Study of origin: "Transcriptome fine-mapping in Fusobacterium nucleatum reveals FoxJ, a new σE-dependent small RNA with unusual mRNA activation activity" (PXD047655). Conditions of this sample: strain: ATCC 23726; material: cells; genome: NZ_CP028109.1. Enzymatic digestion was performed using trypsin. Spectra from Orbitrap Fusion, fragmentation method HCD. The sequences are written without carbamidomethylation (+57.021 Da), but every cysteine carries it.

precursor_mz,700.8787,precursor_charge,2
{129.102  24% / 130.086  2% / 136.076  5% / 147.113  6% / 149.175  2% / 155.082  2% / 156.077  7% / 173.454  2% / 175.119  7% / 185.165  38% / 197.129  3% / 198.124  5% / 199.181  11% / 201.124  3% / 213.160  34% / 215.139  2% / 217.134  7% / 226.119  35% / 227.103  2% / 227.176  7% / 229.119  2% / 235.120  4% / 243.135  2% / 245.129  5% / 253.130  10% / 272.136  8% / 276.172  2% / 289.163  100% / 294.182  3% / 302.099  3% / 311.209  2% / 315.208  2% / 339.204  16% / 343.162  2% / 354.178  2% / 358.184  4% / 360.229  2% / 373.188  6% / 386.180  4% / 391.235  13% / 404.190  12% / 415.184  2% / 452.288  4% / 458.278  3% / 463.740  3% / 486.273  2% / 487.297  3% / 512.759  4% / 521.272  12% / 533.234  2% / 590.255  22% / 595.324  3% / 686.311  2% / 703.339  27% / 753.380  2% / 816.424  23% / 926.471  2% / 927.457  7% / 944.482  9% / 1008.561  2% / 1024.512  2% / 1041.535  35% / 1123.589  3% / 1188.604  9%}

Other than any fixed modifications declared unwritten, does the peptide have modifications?
Yes: deamidation on N10.

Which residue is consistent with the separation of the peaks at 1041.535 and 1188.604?
The residue matching the gap of 147.069 is phenylalanine (F), residue mass 147.068.

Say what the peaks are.
y1 = 175.119, y2 = 289.163, y3 = 404.190, y4 = 533.234, y5 = 590.255, y6 = 703.339, y7 = 816.424, y8 = 944.482, y9 = 1041.535, y9²⁺ = 521.272, y10 = 1188.604, b2 = 213.160, b3 = 360.229, y2-NH3 = 272.136, y3-H2O = 386.180, y6-NH3 = 686.311, y8-H2O = 926.471, y8-NH3 = 927.457, y8-H2O²⁺ = 463.740, y9-NH3 = 1024.512, y9-NH3²⁺ = 512.759, a2 = 185.165, internal PQ-CO = 198.124, internal IL-CO = 199.181, internal FP-CO = 217.134, internal PQ = 226.119, internal IL = 227.176, internal FP = 245.129, internal GEN[Deamidated] = 302.099, internal PQI = 339.204, internal FPQ = 373.188, internal LGEN[Deamidated] = 415.184, internal PQIL = 452.288, internal FPQI = 486.273

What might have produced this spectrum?
IVFPQILGEN[Deamidated]NR
Reliability: near certain